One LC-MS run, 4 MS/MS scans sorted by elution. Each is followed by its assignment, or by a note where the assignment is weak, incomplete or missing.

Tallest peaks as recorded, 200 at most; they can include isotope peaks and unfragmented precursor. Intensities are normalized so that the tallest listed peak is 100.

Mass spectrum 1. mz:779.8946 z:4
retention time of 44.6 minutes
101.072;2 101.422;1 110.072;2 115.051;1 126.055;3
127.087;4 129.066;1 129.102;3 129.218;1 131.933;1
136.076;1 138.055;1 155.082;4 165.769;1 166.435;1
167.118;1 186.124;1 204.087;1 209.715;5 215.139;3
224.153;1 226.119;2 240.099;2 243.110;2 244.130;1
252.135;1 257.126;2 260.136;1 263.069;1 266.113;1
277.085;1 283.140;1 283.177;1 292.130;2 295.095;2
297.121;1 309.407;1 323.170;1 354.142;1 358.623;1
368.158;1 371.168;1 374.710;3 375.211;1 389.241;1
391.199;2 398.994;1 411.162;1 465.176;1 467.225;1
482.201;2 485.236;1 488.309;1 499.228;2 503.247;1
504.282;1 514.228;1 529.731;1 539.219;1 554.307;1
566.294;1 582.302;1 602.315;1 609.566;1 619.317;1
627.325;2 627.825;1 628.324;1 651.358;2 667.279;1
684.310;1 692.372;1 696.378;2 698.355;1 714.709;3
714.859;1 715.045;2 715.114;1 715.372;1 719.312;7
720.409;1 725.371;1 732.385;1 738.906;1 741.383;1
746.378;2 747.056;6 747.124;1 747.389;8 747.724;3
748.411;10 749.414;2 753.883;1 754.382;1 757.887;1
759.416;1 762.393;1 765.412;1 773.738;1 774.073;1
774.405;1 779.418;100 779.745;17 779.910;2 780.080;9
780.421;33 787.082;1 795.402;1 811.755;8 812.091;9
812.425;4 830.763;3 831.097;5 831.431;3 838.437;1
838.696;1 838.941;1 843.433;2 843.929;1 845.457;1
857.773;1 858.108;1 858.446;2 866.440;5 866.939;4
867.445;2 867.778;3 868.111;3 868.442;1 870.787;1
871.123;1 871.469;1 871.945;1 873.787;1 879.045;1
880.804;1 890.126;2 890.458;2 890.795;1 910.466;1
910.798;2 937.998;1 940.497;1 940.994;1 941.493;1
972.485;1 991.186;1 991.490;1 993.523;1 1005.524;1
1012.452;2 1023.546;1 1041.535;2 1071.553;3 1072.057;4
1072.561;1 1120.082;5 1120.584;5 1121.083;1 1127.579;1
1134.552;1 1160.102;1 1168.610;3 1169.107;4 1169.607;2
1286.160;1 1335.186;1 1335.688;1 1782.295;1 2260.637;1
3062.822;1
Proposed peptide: GGQQQQGPPPPQGKPQGPPQQGGHPPPPQGR
Confidence: almost certain
Runners-up: none
Explained peaks: Q immonium = 101.072; H immonium = 110.072; b2 = 115.051; b3 = 243.110; int GPP = 252.135; int QGP = 283.140; int GKP = 283.177; int PPQ = 323.170; b4-NH3 = 354.142; b4 = 371.168; y7²⁺ = 374.710; y7²⁺ 13C = 375.211; b5-NH3 = 482.201; b5 = 499.228; y5 = 554.307; y6 = 651.358; b7-NH3 = 667.279; b7 = 684.310; y21³⁺ = 714.709; y21³⁺ 13C = 715.045; y14²⁺ = 725.371; y22³⁺ = 747.056; y22³⁺ 13C = 747.389; y22³⁺ 13C2 = 747.724; y7 = 748.411; y7 13C = 749.414; y15²⁺ = 753.883; y15²⁺ 13C = 754.382; y24³⁺ = 811.755; y24³⁺ 13C = 812.091; y24³⁺ 13C2 = 812.425; y25³⁺ = 830.763; y25³⁺ 13C = 831.097; y25³⁺ 13C2 = 831.431; y17²⁺ = 866.440; y17²⁺ 13C = 866.939; y17²⁺ 13C2 = 867.445; y21²⁺ = 1071.553; y21²⁺ 13C = 1072.057; y21²⁺ 13C2 = 1072.561; y22²⁺ = 1120.082; y22²⁺ 13C = 1120.584; y22²⁺ 13C2 = 1121.083; y11 = 1127.579; y23-NH3²⁺ = 1160.102; y23²⁺ = 1168.610; y23²⁺ 13C = 1169.107; y23²⁺ 13C2 = 1169.607

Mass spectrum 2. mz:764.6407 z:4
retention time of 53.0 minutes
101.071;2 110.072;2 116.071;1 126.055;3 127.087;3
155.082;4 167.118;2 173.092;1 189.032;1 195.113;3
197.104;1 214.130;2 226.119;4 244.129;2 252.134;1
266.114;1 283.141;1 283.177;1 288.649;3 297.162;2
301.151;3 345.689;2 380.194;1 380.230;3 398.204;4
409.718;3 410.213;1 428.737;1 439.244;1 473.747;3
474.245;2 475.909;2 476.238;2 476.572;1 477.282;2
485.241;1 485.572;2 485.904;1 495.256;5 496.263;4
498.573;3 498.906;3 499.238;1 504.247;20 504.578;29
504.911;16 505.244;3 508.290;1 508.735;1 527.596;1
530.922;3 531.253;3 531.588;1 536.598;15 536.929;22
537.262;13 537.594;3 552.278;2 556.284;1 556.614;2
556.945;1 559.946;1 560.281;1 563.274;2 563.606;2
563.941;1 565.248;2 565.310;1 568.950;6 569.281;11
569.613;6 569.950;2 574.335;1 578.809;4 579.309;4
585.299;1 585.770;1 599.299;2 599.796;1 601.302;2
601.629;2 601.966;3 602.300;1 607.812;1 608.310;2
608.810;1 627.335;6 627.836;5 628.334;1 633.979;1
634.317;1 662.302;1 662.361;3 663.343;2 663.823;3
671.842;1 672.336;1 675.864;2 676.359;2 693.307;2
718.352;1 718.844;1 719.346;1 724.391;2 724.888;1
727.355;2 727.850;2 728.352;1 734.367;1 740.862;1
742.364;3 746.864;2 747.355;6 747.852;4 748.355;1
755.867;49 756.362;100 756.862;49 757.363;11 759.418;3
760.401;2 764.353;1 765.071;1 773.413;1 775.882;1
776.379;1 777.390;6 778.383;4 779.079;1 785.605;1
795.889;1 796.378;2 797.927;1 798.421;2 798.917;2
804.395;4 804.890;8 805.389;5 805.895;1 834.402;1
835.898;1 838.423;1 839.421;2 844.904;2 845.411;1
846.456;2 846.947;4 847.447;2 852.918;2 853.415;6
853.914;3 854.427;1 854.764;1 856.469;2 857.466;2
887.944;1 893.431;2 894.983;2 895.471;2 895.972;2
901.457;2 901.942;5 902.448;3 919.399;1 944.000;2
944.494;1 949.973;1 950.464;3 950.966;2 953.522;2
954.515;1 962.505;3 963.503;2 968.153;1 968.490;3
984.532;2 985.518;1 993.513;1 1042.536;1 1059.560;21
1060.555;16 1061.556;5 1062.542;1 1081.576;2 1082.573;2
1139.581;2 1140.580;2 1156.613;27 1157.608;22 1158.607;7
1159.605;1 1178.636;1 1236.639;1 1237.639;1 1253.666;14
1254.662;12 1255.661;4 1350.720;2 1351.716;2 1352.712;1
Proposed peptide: GRPQGPPQQGGHQ[Deamidated]QGPPPPPPGKPQGPPPQG
Confidence: more likely than not
Runners-up: GRPQGPPQQGGHQQ[Deamidated]GPPPPPPGKPQGPPPQG (less likely)
Too few site-determining ions to place the modification firmly.
Explained peaks (top candidate): Q immonium = 101.071; H immonium = 110.072; int GP-CO = 127.087; int GP = 155.082; int PP-CO = 167.118; int PP = 195.113; b2-NH3 = 197.104; b2 = 214.130; int PQ = 226.119; int GPP = 252.134; y3-H2O = 283.141; int PGK = 283.177; b6-NH3²⁺ = 288.649; b6²⁺ = 297.162; y3 = 301.151; b7²⁺ = 345.689; y4-H2O = 380.194; int PPGK = 380.230; y4 = 398.204; b8²⁺ = 409.718; b4 = 439.244; b9²⁺ = 473.747; b9²⁺ 13C = 474.245; int PPPGK = 477.282; b14³⁺ = 485.572; b14³⁺ 13C = 485.904; y5 = 495.256; b15³⁺ = 504.578; b15³⁺ 13C = 504.911; b15³⁺ 13C2 = 505.244; int PGKPQ = 508.290; b16³⁺ = 536.929; b16³⁺ 13C = 537.262; b16³⁺ 13C2 = 537.594; y6 = 552.278; int PGKPQG = 565.310; b17³⁺ = 569.281; b17³⁺ 13C = 569.613; b17³⁺ 13C2 = 569.950; int PPPPGK = 574.335; y12²⁺ = 578.809; y12²⁺ 13C = 579.309; b12²⁺ = 599.299; b12²⁺ 13C = 599.796; b18³⁺ = 601.629; b18³⁺ 13C = 601.966; b18³⁺ 13C2 = 602.300; y13²⁺ = 627.335; y13²⁺ 13C = 627.836; y13²⁺ 13C2 = 628.334; b19³⁺ = 633.979; b19³⁺ 13C = 634.317; b13²⁺ = 663.823; y14²⁺ = 675.864; b14-H2O²⁺ = 718.844; b14-H2O²⁺ 13C = 719.346; y15²⁺ = 724.391; y15²⁺ 13C = 724.888; b14²⁺ = 727.850; b14²⁺ 13C = 728.352; b15-H2O²⁺ = 747.355; b15-H2O²⁺ 13C = 747.852; b15-H2O²⁺ 13C2 = 748.355; b15²⁺ = 756.362; b15²⁺ 13C = 756.862; b15²⁺ 13C2 = 757.363; y8 = 777.390; b16-H2O²⁺ = 795.889; b16-NH3²⁺ = 796.378; b16²⁺ = 804.890; b16²⁺ 13C = 805.389; b16²⁺ 13C2 = 805.895; b17-NH3²⁺ = 844.904; b17-NH3²⁺ 13C = 845.411; b17²⁺ = 853.415; b17²⁺ 13C = 853.914; b18-NH3²⁺ = 893.431; b18²⁺ = 901.942; b18²⁺ 13C = 902.448; b19²⁺ = 950.464; b19²⁺ 13C = 950.966; y10 = 962.505; y10 13C = 963.503; y11 = 1059.560; y11 13C = 1060.555; y11 13C2 = 1061.556; y12-NH3 = 1139.581; y12-NH3 13C = 1140.580; y12 = 1156.613; y12 13C = 1157.608; y12 13C2 = 1158.607; y12 13C3 = 1159.605; y13-NH3 = 1236.639; y13-NH3 13C = 1237.639; y13 = 1253.666; y13 13C = 1254.662; y13 13C2 = 1255.661; y14 = 1350.720; y14 13C = 1351.716; y14 13C2 = 1352.712

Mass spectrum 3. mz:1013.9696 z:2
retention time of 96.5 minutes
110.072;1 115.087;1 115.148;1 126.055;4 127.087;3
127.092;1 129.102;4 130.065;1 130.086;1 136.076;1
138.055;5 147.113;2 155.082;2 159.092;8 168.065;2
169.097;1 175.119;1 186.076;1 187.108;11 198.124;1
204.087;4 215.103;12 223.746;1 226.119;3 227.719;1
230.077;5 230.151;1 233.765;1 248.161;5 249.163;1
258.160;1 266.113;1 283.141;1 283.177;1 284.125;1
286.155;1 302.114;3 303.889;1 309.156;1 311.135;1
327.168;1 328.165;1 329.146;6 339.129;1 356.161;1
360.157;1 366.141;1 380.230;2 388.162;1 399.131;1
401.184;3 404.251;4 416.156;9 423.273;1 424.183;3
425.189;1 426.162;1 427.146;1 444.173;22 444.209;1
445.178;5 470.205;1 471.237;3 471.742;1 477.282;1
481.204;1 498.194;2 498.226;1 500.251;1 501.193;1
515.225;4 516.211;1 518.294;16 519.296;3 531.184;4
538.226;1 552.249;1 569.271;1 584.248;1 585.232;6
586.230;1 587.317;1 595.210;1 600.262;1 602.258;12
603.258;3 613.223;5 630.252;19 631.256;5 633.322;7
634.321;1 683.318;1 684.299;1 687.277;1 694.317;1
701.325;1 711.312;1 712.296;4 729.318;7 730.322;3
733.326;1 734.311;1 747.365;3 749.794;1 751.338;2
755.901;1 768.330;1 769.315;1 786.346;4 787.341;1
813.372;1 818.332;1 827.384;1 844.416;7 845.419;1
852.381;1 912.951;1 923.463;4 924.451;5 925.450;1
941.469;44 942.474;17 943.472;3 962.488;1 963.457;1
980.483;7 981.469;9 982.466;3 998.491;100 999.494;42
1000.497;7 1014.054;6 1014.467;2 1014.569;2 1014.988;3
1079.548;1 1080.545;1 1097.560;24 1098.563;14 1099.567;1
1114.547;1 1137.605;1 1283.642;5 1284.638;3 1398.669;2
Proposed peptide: N[Deamidated]GKDVNDWVGPPNDNGVTK
Confidence: highly likely
Runners-up: none
Explained peaks: int GP-CO = 127.087; y1-H2O = 129.102; y1-NH3 = 130.086; y1 = 147.113; int GP = 155.082; W immonium = 159.092; int DV-CO = 187.108; int DV = 215.103; int ND = 230.077; y2-H2O = 230.151; y2 = 248.161; y2 13C = 249.163; int WV-CO = 258.160; b3-H2O = 283.141; b3-NH3 = 284.125; int WV = 286.155; int DW = 302.114; int PPN = 309.156; int DVN = 329.146; int DWV = 401.184; y4 = 404.251; int NDW = 416.156; int PPND = 424.183; int PPND 13C = 425.189; int DVND = 444.173; int DVND 13C = 445.178; y9²⁺ = 471.237; y9²⁺ 13C = 471.742; int PNDNG = 498.194; int VNDW = 515.225; y5 = 518.294; y5 13C = 519.296; int PPNDN = 538.226; y6 = 633.322; y6 13C = 634.321; y7 = 747.365; y8-NH3 = 827.384; y8 = 844.416; y8 13C = 845.419; y9-H2O = 923.463; y9-NH3 = 924.451; y9-NH3 13C = 925.450; y9 = 941.469; y9 13C = 942.474; y9 13C2 = 943.472; y10-H2O = 980.483; y10-NH3 = 981.469; y10-NH3 13C = 982.466; y10 = 998.491; y10 13C = 999.494; y10 13C2 = 1000.497; y11-H2O = 1079.548; y11-H2O 13C = 1080.545; y11 = 1097.560; y11 13C = 1098.563; y11 13C2 = 1099.567; y12 = 1283.642; y12 13C = 1284.638; y13 = 1398.669

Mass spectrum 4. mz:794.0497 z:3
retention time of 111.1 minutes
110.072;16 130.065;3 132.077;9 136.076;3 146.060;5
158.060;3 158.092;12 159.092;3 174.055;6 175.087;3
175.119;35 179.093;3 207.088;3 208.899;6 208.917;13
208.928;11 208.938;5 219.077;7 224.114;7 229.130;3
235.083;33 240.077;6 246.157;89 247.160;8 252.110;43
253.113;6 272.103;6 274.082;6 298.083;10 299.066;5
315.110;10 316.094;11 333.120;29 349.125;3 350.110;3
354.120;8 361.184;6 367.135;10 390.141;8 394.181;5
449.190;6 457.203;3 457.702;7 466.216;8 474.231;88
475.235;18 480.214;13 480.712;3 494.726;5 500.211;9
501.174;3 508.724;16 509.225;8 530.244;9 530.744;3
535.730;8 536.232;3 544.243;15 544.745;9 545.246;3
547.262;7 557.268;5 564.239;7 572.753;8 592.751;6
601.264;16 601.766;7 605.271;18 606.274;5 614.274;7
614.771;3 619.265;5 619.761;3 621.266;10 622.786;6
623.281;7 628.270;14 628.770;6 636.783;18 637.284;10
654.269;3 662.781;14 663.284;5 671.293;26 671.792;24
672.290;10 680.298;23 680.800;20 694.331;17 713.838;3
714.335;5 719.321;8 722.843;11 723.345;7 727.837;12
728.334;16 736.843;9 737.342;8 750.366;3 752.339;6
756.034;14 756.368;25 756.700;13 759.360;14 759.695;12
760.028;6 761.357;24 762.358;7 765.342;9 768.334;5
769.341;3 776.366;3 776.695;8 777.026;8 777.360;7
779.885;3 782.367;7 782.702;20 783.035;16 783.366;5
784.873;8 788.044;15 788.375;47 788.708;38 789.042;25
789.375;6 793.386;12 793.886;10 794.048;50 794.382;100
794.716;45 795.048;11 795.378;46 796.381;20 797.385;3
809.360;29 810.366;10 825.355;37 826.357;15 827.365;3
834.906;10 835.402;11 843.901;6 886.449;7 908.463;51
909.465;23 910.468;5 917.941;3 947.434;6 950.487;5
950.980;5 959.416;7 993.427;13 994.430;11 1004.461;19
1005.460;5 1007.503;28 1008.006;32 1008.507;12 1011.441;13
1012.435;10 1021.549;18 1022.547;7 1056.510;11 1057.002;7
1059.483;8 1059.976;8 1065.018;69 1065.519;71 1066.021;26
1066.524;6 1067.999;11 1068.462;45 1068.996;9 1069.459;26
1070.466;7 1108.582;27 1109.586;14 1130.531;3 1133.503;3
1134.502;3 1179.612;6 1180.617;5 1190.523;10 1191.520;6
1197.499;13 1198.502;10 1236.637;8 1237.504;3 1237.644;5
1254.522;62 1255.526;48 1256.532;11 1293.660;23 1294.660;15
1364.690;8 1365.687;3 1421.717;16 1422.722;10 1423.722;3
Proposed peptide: NHDNQRGHGAGGASILTFWDAR
Confidence: almost certain
Runners-up: none
Explained peaks: H immonium = 110.072; y1-NH3 = 158.092; W immonium = 159.092; y1 = 175.119; a2 = 224.114; y2-NH3 = 229.130; b2-NH3 = 235.083; y2 = 246.157; y2 13C = 247.160; b2 = 252.110; b2 13C = 253.113; b3-H2O = 349.125; b3-NH3 = 350.110; y3 = 361.184; b3 = 367.135; b8²⁺ = 480.214; b8²⁺ 13C = 480.712; b9-NH3²⁺ = 500.211; b9²⁺ = 508.724; b9²⁺ 13C = 509.225; b10-NH3²⁺ = 535.730; b10-NH3²⁺ 13C = 536.232; b10²⁺ = 544.243; b10²⁺ 13C = 544.745; b10²⁺ 13C2 = 545.246; y4 = 547.262; b11-NH3²⁺ = 564.239; b11²⁺ = 572.753; b12-NH3²⁺ = 592.751; b12²⁺ = 601.264; b12²⁺ 13C = 601.766; b13-NH3²⁺ = 628.270; b13-NH3²⁺ 13C = 628.770; b13²⁺ = 636.783; b13²⁺ 13C = 637.284; b14-H2O²⁺ = 671.293; b14-H2O²⁺ 13C = 671.792; b14-H2O²⁺ 13C2 = 672.290; b14²⁺ = 680.298; b14²⁺ 13C = 680.800; y5 = 694.331; b15-H2O²⁺ = 727.837; b15-NH3²⁺ = 728.334; b15²⁺ = 736.843; a6 = 737.342; y21³⁺ = 756.034; y21³⁺ 13C = 756.368; y21³⁺ 13C2 = 756.700; b6 = 765.342; y15²⁺ = 779.885; b16-NH3²⁺ = 784.873; p-H2O³⁺ = 788.044; p-NH3³⁺ = 788.375; p-NH3³⁺ 13C = 788.708; p-NH3³⁺ 13C2 = 789.042; p-NH3³⁺ 13C3 = 789.375; p³⁺ = 794.048; p³⁺ 13C = 794.382; p³⁺ 13C2 = 794.716; p³⁺ 13C3 = 795.048; b17-H2O²⁺ = 834.906; b17-H2O²⁺ 13C = 835.402; b17²⁺ = 843.901; y17²⁺ = 886.449; y7 = 908.463; y7 13C = 909.465; y7 13C2 = 910.468; y18²⁺ = 950.487; b8 = 959.416; y19²⁺ = 1007.503; y19²⁺ 13C = 1008.006; y19²⁺ 13C2 = 1008.507; y8 = 1021.549; y8 13C = 1022.547; y20-NH3²⁺ = 1056.510; b20-NH3²⁺ = 1059.483; b20-NH3²⁺ 13C = 1059.976; y20²⁺ = 1065.018; y20²⁺ 13C = 1065.519; y20²⁺ 13C2 = 1066.021; y20²⁺ 13C3 = 1066.524; b20²⁺ = 1067.999; y9 = 1108.582; y9 13C = 1109.586; y10 = 1179.612; y10 13C = 1180.617; y11 = 1236.637; y11 13C = 1237.644; y12 = 1293.660; y12 13C = 1294.660; y13 = 1364.690; y13 13C = 1365.687; y14 = 1421.717; y14 13C = 1422.722; y14 13C2 = 1423.722

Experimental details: In terms of species, the sample is from Homo sapiens. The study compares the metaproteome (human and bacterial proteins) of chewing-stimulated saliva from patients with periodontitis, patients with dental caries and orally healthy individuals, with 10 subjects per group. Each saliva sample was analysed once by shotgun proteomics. The sample: material: stimulated saliva; extract: LysC and trypsin digest; method: nano-LC C18 reversed phase, Q Exactive HF, top12 DDA HCD. Fragmentation by HCD.